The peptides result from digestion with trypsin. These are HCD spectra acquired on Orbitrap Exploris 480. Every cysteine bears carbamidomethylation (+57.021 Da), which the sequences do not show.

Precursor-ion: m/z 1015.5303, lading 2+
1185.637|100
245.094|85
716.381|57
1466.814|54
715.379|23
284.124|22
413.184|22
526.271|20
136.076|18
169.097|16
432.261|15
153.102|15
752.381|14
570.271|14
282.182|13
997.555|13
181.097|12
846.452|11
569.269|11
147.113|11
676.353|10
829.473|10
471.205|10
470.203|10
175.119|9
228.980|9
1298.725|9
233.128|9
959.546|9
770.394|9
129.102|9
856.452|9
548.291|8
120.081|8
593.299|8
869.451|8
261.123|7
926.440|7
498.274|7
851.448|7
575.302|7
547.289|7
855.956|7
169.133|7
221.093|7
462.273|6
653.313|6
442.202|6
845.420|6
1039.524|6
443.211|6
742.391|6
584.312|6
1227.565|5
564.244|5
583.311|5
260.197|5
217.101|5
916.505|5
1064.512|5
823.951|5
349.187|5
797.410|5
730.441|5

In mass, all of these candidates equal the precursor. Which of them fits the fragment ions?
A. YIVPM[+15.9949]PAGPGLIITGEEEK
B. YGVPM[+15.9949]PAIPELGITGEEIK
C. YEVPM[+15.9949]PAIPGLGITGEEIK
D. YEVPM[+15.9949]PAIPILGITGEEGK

YGVPM[+15.9949]PAIPELGITGEEIK (B). Looking at matched b and y ions, we get 3 for A, 13 for B, 6 for C and 1 for D.

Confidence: very strong
Ion assignments: y11 1185.637; y14 1466.814; int(PM[+15.9949]PA) 413.184; int(PM[+15.9949]PAI) 526.271; immonium Y 136.076; int(PAI) 282.182; y8 846.452; y1 147.113; y6 676.353; y12 1298.725; y9 959.546; y1-H2O 129.102; y16²⁺ isotope 856.452; y5 575.302; y16²⁺ 855.956; b2 221.093; b8 845.420; y11-H2O²⁺ 584.312; b5 564.244; y2 260.197; y16-CH4SO²⁺ 823.951